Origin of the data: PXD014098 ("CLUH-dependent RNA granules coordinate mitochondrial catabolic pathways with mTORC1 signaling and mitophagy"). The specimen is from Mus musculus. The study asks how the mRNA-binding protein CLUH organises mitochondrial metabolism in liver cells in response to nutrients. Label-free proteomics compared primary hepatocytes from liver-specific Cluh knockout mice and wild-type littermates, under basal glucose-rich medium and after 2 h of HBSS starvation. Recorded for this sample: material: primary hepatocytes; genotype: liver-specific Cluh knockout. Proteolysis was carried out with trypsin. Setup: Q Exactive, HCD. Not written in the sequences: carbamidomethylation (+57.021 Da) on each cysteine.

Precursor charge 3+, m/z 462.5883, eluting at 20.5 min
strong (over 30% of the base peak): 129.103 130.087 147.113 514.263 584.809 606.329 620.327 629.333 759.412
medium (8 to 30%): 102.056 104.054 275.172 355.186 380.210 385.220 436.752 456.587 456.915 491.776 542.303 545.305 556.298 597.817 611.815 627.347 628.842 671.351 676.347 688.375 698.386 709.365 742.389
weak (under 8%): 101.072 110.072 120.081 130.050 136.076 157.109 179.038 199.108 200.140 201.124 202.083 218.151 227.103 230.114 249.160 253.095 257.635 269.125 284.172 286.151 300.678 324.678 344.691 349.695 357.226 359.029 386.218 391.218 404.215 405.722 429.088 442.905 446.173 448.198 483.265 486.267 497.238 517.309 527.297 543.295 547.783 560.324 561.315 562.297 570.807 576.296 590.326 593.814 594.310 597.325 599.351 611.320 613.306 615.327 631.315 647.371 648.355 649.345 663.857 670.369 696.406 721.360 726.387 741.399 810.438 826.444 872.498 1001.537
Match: RQ(deam)VEIAQREGAK
Reliability: confident
Formula: C57H100N20O20
Theoretical neutral mass: 1384.7423 Da
Mass error: +0.6 ppm
Explained intensity: 74%
Bonds covered: 11 of 11
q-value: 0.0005
Source protein: Argininosuccinate synthase (Ass1, P16460)
Ions assigned:
  101.072 immonium Q
  102.056 immonium E
  129.103 y1-H2O
  130.087 y1-NH3
  147.113 y1
  200.140 y2-H2O
  201.124 y2-NH3
  218.151 y2
  257.635 b4(2+)
  269.125 b2-NH3
  275.172 y3
  286.151 b2
  344.691 y6(2+)
  349.695 b6(2+)
  357.226 a3
  380.210 y7(2+)
  385.220 b3
  404.215 y4
  436.752 y8(2+)
  456.587 precursor-H2O(3+)
  456.915 precursor-NH3(3+)
  483.265 b8-NH3(2+)
  486.267 a4
  491.776 b8(2+)
  497.238 b4-NH3
  514.263 b4
  542.303 y5-H2O
  543.295 y5-NH3
  547.783 b9-NH3(2+)
  556.298 b9(2+)
  576.296 b10-NH3(2+)
  584.809 b10(2+)
  599.351 a5
  606.329 y11-H2O(2+)
  611.320 b11-H2O(2+)
  611.815 b11-NH3(2+)
  615.327 y11(2+)
  620.327 b11(2+)
  627.347 b5
  670.369 y6-H2O
  671.351 y6-NH3
  688.375 y6
  698.386 b6
  741.399 y7-H2O
  742.389 y7-NH3
  759.412 y7
  826.444 b7
  872.498 y8
  1001.537 y9